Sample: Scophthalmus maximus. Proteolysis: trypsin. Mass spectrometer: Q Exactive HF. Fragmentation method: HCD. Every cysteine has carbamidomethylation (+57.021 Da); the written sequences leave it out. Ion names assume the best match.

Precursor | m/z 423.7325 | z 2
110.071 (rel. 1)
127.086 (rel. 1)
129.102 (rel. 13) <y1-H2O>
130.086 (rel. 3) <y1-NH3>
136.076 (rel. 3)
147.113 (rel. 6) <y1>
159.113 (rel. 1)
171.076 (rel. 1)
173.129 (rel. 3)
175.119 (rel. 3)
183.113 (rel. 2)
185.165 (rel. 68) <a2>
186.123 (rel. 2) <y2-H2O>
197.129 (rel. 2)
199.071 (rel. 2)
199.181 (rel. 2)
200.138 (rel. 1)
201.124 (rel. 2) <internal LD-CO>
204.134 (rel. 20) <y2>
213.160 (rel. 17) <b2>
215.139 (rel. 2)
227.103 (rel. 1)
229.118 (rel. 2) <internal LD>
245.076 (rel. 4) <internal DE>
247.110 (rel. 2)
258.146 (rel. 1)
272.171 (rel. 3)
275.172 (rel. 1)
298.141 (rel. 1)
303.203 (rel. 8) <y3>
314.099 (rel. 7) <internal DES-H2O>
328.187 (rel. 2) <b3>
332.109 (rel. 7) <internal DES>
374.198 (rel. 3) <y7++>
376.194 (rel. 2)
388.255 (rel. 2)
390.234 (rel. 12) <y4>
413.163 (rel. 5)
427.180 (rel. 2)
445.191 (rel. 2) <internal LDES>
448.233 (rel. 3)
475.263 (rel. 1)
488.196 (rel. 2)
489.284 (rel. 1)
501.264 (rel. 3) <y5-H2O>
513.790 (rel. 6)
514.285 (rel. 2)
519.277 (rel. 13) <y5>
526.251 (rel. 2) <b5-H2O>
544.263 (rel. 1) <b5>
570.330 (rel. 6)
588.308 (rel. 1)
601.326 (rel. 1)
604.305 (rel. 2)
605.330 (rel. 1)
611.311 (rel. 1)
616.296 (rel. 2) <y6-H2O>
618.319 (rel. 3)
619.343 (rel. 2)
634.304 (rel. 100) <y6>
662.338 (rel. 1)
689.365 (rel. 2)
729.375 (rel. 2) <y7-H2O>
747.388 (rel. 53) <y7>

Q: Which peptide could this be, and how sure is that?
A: VLDESVGK
Confidence in the match: 0.99